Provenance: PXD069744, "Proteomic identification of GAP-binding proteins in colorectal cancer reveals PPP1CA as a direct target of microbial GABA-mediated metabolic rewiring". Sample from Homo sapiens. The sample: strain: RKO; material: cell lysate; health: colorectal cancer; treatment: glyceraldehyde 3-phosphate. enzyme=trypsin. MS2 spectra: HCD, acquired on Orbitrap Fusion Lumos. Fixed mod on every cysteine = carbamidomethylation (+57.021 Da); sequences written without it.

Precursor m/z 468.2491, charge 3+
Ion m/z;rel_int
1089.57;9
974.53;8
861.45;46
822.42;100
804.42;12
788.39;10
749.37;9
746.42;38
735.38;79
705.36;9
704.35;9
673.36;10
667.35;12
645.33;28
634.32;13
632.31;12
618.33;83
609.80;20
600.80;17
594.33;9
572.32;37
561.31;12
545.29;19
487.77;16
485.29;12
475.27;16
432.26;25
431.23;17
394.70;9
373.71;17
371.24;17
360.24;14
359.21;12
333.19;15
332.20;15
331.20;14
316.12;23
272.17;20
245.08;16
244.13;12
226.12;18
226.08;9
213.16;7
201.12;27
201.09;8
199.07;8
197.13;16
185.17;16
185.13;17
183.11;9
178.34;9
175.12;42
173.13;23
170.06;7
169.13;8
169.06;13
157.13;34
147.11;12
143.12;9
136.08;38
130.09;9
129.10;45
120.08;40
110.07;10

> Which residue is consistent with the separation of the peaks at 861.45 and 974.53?
Delta = 113.08; match: leucine or isoleucine (L/I) (residue mass 113.08).

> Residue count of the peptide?
Length: 13 residues.

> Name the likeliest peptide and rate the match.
{"LAEDIDKGEVSAR": "99%"}

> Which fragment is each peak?
175.12 -> y1; 333.19 -> y3; 432.26 -> y4; 561.31 -> y5; 618.33 -> y6; 746.42 -> y7; 373.71 -> y7++; 861.45 -> y8; 431.23 -> y8++; 974.53 -> y9; 487.77 -> y9++; 1089.57 -> y10; 545.29 -> y10++; 609.80 -> y11++; 645.33 -> y12++; 185.13 -> b2; 600.80 -> y11-H2O++; 157.13 -> a2; 316.12 -> internal AED

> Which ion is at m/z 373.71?
m/z 373.71, ion y7++, the last 7 residues (KGEVSAR), charge 2+.